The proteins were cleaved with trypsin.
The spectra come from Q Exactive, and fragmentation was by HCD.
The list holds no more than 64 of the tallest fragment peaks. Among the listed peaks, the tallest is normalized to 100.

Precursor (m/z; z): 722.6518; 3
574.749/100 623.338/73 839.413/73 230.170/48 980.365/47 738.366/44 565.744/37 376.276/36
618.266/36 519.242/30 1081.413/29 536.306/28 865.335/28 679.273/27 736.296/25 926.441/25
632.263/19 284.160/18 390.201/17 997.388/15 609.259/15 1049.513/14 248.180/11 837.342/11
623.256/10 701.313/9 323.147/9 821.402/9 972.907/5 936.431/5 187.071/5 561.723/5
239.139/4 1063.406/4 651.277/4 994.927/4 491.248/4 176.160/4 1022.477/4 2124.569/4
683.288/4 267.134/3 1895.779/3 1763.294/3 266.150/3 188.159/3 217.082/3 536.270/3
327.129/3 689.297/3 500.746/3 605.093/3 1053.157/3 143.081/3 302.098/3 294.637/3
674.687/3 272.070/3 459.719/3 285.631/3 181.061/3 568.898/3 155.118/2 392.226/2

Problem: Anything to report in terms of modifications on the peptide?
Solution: Yes, report a TMT 6/10/11-plex tag on the N-terminus, carbamidomethylation on C1, carbamidomethylation on C3, oxidation on M7, carbamidomethylation on C13 and a TMT 6/10/11-plex tag on K14.

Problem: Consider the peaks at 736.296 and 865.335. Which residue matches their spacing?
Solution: Here the gap is 129.039, a match for glutamate (E) with its residue mass of 129.043.

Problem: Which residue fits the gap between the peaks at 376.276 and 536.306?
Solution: The residue matching the gap of 160.030 is cysteine (C) with carbamidomethylation, residue mass 160.031.

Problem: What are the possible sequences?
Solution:
* [TMT6plex]-C[Carbamidomethyl]EC[Carbamidomethyl]GEDM[Oxidation]LSTDSC[Carbamidomethyl]K[TMT6plex] (confidence 90%)

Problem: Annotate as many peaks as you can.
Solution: int. GE 187.071 | int. TD 217.082 | tag ion 230.170 | int. GED 302.098 | y1 376.276 | b1 390.201 | a2 491.248 | b2 519.242 | y2 536.306 | y3 623.338 | a3 651.277 | b3 679.273 | precursor-CH4SO+++ 701.313 | b4 736.296 | y4 738.366 | y5-H2O 821.402 | a5 837.342 | y5 839.413 | b5 865.335 | y6 926.441 | b6 980.365 | b7-CH4SO 1063.406

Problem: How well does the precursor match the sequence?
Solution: Against the calculated m/z of 722.6456, the error is +8.5 ppm.

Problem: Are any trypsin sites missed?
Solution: No missed cleavages.

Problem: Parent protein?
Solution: Integrin beta-6 (ITGB6, P18564), residues 490 to 503.